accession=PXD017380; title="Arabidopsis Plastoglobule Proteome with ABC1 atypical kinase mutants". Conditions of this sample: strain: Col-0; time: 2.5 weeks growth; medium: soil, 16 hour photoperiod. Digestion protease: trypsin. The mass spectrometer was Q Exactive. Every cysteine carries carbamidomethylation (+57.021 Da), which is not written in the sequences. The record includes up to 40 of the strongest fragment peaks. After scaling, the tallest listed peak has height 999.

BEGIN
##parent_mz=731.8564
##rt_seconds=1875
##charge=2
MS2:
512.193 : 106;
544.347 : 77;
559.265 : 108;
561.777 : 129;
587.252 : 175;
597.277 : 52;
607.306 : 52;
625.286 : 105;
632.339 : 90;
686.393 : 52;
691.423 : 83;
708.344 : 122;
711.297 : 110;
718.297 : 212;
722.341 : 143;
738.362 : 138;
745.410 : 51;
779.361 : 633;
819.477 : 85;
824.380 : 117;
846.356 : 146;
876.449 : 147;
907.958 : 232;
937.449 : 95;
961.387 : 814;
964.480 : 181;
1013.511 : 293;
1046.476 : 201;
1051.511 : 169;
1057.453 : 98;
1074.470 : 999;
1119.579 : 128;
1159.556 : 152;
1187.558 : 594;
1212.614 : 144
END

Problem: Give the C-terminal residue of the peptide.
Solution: Glutamate (E)

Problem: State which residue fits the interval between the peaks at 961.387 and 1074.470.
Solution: They sit 113.083 apart, and that matches leucine or isoleucine (L/I) (residue mass 113.084).

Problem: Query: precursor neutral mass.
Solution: M = (m/z − 1.00728) × 2 = 1461.698 Da.

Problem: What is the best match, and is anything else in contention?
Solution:
* SYAQHMQDLIKE: very strong

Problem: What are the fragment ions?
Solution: 512.193 int. HMQD; 559.265 a5; 587.252 b5; 718.297 b6; 745.410 y6; 846.356 b7; 876.449 y7; 961.387 b8; 1013.511 y8; 1046.476 a9; 1057.453 b9-NH3; 1074.470 b9; 1159.556 a10; 1187.558 b10; 1212.614 y10

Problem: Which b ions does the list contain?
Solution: b5, b6, b7, b8, b9 and b10.

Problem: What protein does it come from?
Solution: Protein TIC 22, chloroplastic (TIC22, Q9SZB2), residues 257 to 268 (not unique: other genes encoding it, 1).